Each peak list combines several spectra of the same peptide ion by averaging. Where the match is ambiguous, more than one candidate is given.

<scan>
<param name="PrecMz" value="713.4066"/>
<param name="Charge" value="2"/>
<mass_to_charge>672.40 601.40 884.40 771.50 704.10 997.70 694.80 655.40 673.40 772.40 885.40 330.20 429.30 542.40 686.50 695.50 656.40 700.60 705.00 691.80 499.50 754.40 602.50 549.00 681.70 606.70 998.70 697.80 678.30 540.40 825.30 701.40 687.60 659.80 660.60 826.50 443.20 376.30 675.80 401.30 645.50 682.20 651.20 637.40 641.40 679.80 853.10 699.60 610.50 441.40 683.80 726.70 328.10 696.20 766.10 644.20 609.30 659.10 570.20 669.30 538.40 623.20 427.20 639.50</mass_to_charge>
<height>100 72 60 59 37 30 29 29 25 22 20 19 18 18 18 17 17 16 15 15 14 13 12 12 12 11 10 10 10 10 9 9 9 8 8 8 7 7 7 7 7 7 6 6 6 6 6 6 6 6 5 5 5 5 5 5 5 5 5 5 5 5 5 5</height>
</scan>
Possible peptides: {"DVDVILVAPKGSGR": "99%"}
Calculated monoisotopic mass: 1424.7987 Da; Bonds covered: 8 of 13; Source protein: Probable ketol-acid reductoisomerase, mitochondrial (ilv5, P78827); Position in protein: 195-208; Order not fixed by the main ion series: D1-V2, P9-K10, G11-R14
Annotated peaks: 672.40 -> y7, 601.40 -> y6, 884.40 -> y9, 771.50 -> y8, 704.10 -> prec-H2O(2+), 997.70 -> y10, 655.40 -> b6, 673.40 -> y7 iso1, 772.40 -> y8 iso1, 885.40 -> y9 iso1, 330.20 -> b3, 429.30 -> b4, 542.40 -> b5, 499.50 -> y10(2+), 754.40 -> b7, 602.50 -> y6 iso1, 549.00 -> y11(2+), 606.70 -> y12(2+), 998.70 -> y10 iso1, 376.30 -> y4, 401.30 -> a4, 637.40 -> b6-H2O

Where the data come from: The sample material stems from Schizosaccharomyces pombe. Fragmentation was done with CID. Fragment masses are of low resolution, good to about 0.5 m/z.